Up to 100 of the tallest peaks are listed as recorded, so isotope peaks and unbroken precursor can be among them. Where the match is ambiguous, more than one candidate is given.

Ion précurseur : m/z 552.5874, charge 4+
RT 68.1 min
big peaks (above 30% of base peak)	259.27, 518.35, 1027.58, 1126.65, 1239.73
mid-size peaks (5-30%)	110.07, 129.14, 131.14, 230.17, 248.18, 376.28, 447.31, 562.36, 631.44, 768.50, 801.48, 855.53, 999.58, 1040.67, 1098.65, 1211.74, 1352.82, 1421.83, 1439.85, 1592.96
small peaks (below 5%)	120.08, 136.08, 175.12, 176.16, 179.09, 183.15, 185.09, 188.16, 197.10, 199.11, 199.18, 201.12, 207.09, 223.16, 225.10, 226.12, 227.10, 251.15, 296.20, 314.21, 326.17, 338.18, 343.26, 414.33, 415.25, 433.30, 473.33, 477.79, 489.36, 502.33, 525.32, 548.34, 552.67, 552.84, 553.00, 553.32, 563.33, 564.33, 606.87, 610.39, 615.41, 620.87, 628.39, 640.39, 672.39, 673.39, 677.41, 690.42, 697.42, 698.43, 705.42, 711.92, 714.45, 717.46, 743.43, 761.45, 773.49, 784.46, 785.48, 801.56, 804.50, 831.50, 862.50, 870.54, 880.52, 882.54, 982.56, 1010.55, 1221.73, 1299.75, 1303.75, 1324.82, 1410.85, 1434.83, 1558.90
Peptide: [TMT6plex]-RLAGSSPEVLISHIAAK[TMT6plex]
Match confidence: very strong, 99%
Modifications: a TMT 6/10/11-plex tag on the N-terminus and a TMT 6/10/11-plex tag on K17; Molecular formula: C93[13C]8H173N25[15N]2O27; Monoisotopic mass: 2206.3203 Da; Intensity explained: 81%; Source protein: Uncharacterized protein YwcH (ywcH, P39606); Position in protein: 50-66; Taxon: Bacillus subtilis; Stretches of unproven order: R1-G4, P7-E8
Fragment assignments: immonium H 110.07 | reporter ion 129.14 | reporter ion 131.14 | int(SP) 185.09 | int(SH-CO) 197.10 | int(PE-CO) 199.11 | int(IS) 201.12 | int(SH-H2O) 207.09 | int(HI-CO) 223.16 | int(SH) 225.10 | int(PE) 227.10 | whole tag 230.17 | int(HI) 251.15 | b4++ 314.21 | int(PEV) 326.17 | int(ISH) 338.18 | y1+ 376.28 | y2+ 447.31 | y3+ 518.35 | precursor-NH3++++ 548.34 | b4-NH3+ 610.39 | y4+ 631.44 | b5-NH3+ 697.42 | b5+ 714.45 | y5+ 768.50 | a6+ 773.49 | b6-NH3+ 784.46 | b6+ 801.48 | y6+ 855.53 | b7-H2O+ 880.52 | a8+ 999.58 | b8-NH3+ 1010.55 | b8+ 1027.58 | a9+ 1098.65 | b9+ 1126.65 | a10+ 1211.74 | b10-H2O+ 1221.73 | b10+ 1239.73 | a11+ 1324.82 | b11+ 1352.82 | b12-H2O+ 1421.83 | b12+ 1439.85 | b13-H2O+ 1558.90

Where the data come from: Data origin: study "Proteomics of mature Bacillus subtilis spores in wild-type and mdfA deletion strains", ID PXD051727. The sample material stems from Bacillus subtilis PY79. Conditions of this sample: strain: PY79; material: mature spores; extract: high pH reversed-phase peptide fraction; fraction: 7. The proteins had been digested by trypsin. Acquired on Orbitrap Fusion.